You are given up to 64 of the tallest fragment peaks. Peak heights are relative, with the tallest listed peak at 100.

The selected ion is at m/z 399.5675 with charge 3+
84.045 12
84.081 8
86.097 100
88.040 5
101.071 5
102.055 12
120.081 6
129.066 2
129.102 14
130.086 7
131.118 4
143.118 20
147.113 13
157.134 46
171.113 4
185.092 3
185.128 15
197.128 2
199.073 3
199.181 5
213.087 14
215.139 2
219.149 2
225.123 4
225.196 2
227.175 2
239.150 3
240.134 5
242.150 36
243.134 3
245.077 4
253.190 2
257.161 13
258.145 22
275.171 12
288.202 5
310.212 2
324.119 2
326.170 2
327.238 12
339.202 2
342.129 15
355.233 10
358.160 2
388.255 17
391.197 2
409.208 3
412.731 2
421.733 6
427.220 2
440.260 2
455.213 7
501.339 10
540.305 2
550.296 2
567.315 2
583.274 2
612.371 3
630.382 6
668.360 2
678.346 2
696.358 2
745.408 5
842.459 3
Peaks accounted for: 84.045 (imm. E-H2O), 84.081 (imm. K-NH3), 86.097 (imm. L/I), 88.040 (imm. D), 101.071 (imm. Q), 102.055 (imm. E), 129.102 (y1-H2O), 130.086 (y1-NH3), 143.118 (internal IG-CO), 147.113 (y1), 157.134 (a2), 171.113 (internal IG), 185.092 (internal PD-CO), 185.128 (b2), 199.181 (internal LI-CO), 213.087 (internal PD), 215.139 (internal EL-CO), 225.123 (internal EL-H2O), 227.175 (internal LI), 242.150 (b3), 243.134 (internal EL), 245.077 (internal DE), 257.161 (y2-H2O), 258.145 (y2-NH3), 275.171 (y2), 324.119 (internal PDE-H2O), 326.170 (internal LPD), 327.238 (a4), 342.129 (internal PDE), 355.233 (b4), 358.160 (internal DEL), 388.255 (y3), 412.731 (y7-H2O^2+), 421.733 (y7^2+), 455.213 (internal LPDE), 501.339 (y4), 567.315 (b6), 612.371 (y5-H2O), 630.382 (y5), 668.360 (a7), 678.346 (b7-H2O), 696.358 (b7), 745.408 (y6), 842.459 (y7)
Interpretation: AIGLPDELIQK (very strong)
Modified residues: none | Precursor mass error: -0.5 ppm | Explained intensity: 90% | Neutral mass: 1195.681 Da

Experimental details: The sample comes from Dicentrarchus labrax. Conditions of this sample: material: liver; time: 85 days of feeding. Cleavage enzyme: trypsin. Instrument = Q Exactive.